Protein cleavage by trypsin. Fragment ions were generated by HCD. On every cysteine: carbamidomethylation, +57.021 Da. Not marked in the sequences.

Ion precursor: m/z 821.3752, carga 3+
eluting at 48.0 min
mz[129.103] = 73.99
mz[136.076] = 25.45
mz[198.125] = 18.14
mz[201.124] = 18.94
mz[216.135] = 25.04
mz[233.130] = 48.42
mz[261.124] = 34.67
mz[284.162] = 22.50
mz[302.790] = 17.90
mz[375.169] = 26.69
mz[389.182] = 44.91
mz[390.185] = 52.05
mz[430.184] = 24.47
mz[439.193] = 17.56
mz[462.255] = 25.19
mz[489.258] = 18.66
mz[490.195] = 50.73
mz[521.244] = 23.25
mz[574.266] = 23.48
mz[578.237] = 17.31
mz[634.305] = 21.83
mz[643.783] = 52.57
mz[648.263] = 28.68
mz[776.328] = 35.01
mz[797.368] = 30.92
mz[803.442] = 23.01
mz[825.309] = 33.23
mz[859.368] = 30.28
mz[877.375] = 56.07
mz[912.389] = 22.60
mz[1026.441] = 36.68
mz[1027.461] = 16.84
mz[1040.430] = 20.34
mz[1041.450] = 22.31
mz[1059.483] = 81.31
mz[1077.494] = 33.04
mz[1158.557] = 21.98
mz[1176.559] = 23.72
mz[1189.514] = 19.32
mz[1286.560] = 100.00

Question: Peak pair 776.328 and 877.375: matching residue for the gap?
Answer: Observed 101.047, residue mass 101.048, matched to threonine (T).

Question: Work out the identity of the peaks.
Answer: 462.255 (y4), 634.305 (y6 +GD), 797.368 (y7 +Y), 912.389 (y8 +D), 1026.441 (y9 +N), 1189.514 (y10 +Y), 1286.560 (y11 +P), 643.783 (y11++), 390.185 (b3 +KTC), 648.263 (b5 +EE), 776.328 (b6 +Q), 877.375 (b7 +T), 439.193 (b7++), 1077.494 (b9 +LS), 1176.559 (b10 +V), 859.368 (b7-H2O), 430.184 (b7-H2O++), 1059.483 (b9-H2O), 1158.557 (b10-H2O), 198.125 (internal SK-H2O), 201.124 (internal LS), 216.135 (internal SK), 233.130 (internal PY-CO), 261.124 (internal PY), 284.162 (internal SVP), 375.169 (internal PYN), 490.195 (internal PYND), 136.076 (immonium Y)

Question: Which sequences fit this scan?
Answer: KTCEEQTLSVPYNDYGDSKDI
P(correct): 0.99
Competing matches: none in contention

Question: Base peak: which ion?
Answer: m/z 1286.560 represents y11, namely the last 11 residues (PYNDYGDSKDI), charge 1+.

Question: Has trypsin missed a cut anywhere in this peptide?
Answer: 2 left uncut: after K1 and K19.

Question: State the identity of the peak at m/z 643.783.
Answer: The ion at m/z 643.783 is y11++, corresponding to the last 11 residues (PYNDYGDSKDI), charge 2+.